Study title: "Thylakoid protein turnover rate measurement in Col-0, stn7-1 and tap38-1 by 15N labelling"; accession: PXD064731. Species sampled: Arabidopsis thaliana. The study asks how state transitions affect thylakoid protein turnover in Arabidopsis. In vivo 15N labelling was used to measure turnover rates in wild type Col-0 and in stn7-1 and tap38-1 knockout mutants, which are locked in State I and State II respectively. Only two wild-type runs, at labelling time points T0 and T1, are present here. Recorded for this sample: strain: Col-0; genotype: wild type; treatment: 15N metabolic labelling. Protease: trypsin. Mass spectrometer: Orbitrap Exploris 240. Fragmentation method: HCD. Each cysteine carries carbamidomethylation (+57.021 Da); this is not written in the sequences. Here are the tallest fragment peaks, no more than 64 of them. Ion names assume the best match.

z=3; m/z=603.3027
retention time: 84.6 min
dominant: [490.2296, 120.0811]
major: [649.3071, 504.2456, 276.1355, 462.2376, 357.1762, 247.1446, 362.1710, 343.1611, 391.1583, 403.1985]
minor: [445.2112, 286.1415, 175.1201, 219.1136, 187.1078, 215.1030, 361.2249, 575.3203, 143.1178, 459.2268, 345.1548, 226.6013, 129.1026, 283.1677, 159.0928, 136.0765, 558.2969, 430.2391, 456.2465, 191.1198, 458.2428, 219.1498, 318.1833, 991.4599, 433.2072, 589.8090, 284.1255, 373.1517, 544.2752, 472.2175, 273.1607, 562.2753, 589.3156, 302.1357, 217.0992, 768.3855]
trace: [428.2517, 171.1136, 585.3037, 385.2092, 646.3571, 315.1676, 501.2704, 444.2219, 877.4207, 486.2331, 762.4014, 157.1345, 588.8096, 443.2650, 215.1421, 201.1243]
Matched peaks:
y(5): 649.3071
y(1): 175.1201
immonium W: 159.0928
y(8): 991.4599
b(3)-H2O: 284.1255
y(4): 562.2753
b(3): 302.1357
y(7): 877.4207
Peptide call: N[Deamidated]SVISTTLNDLSNWSR - 0.85
Formula: C76H122N22O29
Precursor error: +6.3 ppm
Backbone bonds with an ion: 6 of 15
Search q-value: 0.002
Protein's organism: Arabidopsis thaliana
Neutral mass: 1806.886 Da